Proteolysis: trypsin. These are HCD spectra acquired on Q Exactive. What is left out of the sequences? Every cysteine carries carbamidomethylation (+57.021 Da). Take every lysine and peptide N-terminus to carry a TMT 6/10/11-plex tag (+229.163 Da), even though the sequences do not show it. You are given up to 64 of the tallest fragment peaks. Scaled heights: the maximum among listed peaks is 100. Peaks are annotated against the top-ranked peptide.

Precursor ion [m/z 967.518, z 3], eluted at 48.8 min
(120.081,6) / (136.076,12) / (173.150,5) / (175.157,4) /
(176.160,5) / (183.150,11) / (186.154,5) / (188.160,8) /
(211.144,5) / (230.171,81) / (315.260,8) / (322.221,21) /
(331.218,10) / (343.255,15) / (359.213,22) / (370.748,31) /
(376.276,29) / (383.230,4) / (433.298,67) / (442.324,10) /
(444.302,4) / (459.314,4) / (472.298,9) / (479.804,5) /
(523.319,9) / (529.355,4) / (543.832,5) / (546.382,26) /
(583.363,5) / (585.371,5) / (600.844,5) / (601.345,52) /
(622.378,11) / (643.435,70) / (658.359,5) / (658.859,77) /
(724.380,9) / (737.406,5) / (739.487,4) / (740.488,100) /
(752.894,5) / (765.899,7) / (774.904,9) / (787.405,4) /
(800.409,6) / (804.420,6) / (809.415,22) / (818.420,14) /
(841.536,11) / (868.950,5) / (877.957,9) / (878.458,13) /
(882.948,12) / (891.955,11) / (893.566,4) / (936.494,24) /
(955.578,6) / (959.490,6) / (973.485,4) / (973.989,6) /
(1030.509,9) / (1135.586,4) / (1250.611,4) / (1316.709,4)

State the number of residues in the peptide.
Its length is 19 residues.

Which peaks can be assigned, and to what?
376.276 -> y1 +K, 433.298 -> y2 +G, 546.382 -> y3 +L, 643.435 -> y4 +P, 322.221 -> y4^2, 740.488 -> y5 +P, 370.748 -> y5^2, 841.536 -> y6 +T, 955.578 -> y7 +N, 359.213 -> b1 +E, 472.298 -> b2 +I, 601.345 -> b3 +E, 479.804 -> b4^2 +K, 543.832 -> b5^2 +Q, 1316.709 -> b7 +DD, 658.859 -> b7^2, 724.380 -> b8^2 +M, 774.904 -> b9^2 +T, 818.420 -> b10^2 +S, 891.955 -> b11^2 +F, 973.485 -> b12^2 +Y, 1030.509 -> b13^2 +N, 529.355 -> y3-NH3, 765.899 -> b9-H2O^2, 809.415 -> b10-H2O^2, 882.948 -> b11-H2O^2, 331.218 -> a1, 444.302 -> a2, 183.150 -> int(PL-CO), 211.144 -> int(PL), 120.081 -> imm. F, 136.076 -> imm. Y, 230.171 -> whole tag, 973.989 -> b12^2 isotope

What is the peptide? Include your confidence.
EIEKQDDMTSFYNTPPLGK, probability 0.99

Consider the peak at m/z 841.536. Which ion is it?
It is y6 at m/z 841.536: the last 6 residues (TPPLGK), charge 1+.

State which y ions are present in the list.
y1, y2, y3, y4, y5, y6 and y7.